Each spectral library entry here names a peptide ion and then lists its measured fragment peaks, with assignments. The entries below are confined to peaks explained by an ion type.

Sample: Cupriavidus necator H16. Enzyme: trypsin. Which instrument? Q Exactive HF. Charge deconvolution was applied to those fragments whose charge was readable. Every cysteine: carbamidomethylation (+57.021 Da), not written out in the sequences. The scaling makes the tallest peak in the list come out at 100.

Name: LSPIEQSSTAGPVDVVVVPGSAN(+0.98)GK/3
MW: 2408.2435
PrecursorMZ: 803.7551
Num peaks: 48
127.087 6 int. GP-CO
129.102 3 y1-H2O+
155.082 10 int. GP
169.134 15 int. PV-CO
171.150 11 int. VV-CO
173.128 6 a2+
183.150 13 int. PI-CO
187.108 6 y2-NH3+
197.128 5 int. PV
199.144 14 int. VV
201.124 6 b2+
204.135 13 y2+
211.144 7 int. PI
215.103 5 int. VD
242.113 5 int. PGS
254.150 4 int. GPV
280.166 6 b3-H2O+
298.175 4 b3+
298.212 3 int. VVV
301.150 2 y3-H2O+
312.154 30 int. PVD
314.171 6 int. VDV
316.155 4 y7++
319.161 20 y3+
340.186 13 int. PIE
369.178 30 int. GPVD
390.199 7 y4+
411.267 3 b4+
427.219 3 int. SPIE
428.177 30 int. PGSAN(+0.98)
468.246 12 int. PIEQ
477.228 4 y5+
534.255 6 y6+
540.302 5 b5+
555.278 5 int. PIEQS
613.294 14 y7-H2O+
631.305 100 y7+
668.361 10 b6+
712.357 2 y8-H2O+
730.371 19 y8+
755.392 3 b7+
829.440 19 y9+
925.458 4 b9-H2O+
928.502 7 y10+
1014.505 4 b10+
1071.518 8 b11+
1142.591 3 y12+
1382.667 4 b14+
How sure: 0.99

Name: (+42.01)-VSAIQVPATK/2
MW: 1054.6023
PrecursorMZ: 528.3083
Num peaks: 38
101.071 4 Q immonium
114.092 100 a1+
129.102 8 y1-H2O+
130.086 3 y1-NH3+
141.103 3 int. PA-CO
147.113 6 y1+
155.081 2 int. AT-H2O
157.134 8 int. AI-CO
169.098 5 int. PA
173.092 3 int. AT
185.129 6 int. AI
200.140 4 int. QV-CO
201.123 23 a2+
211.108 35 b2-H2O+
228.135 3 int. QV
229.119 13 b2+
230.151 4 y2-H2O+
242.150 9 int. IQ
248.161 14 y2+
270.144 8 int. PAT
282.145 30 b3-H2O+
300.157 6 b3+
313.188 10 y6-H2O++
319.198 4 y3+
341.218 2 int. IQV
398.240 5 y4-H2O+
400.219 2 int. SAIQ
412.257 2 int. AIQV
413.241 2 b4+
416.251 69 y4+
497.305 1 y5-H2O+
515.318 10 y5+
625.365 4 y6-H2O+
626.355 7 y6-NH3+
643.375 7 y6+
756.458 6 y7+
827.498 9 y8+
914.531 7 y9+
How sure: 0.90

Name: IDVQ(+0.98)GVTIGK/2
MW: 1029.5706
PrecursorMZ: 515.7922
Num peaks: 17
129.102 63 y1-H2O+
130.086 28 y1-NH3+
147.112 39 y1+
187.108 16 y2-NH3+
201.124 72 a2+
204.135 45 y2+
229.118 100 b2+
240.133 13 int. GVT-H2O
258.144 19 int. GVT
317.218 22 y3+
328.188 8 b3+
418.266 20 y4+
457.228 7 b4+
574.354 35 y6+
703.400 31 y7+
802.461 27 y8+
917.486 34 y9+
How sure: 0.99

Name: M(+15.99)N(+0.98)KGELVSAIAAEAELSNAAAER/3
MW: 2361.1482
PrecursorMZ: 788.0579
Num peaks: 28
102.055 22 E immonium
115.087 22 int. AA-CO
143.082 39 int. AA
173.092 17 int. AE-CO
175.119 75 y1+
185.129 13 int. AI
201.087 60 int. AE
201.122 10 int. LS
244.130 22 int. N(+0.98)K
272.124 31 int. AAE
304.160 14 y2+
343.199 11 int. SAIA
375.197 40 y3+
446.236 26 y4+
517.274 19 y5+
631.311 41 y6+
690.320 17 b6+
718.346 100 y7+
831.432 49 y8+
858.400 12 b8-H2O+
947.446 68 b9+
960.471 55 y9+
1031.512 66 y10+
1060.536 38 b10+
1160.543 27 y11+
1213.578 13 y12-H2O+
1231.587 24 y12+
1302.620 18 y13+
How sure: 0.90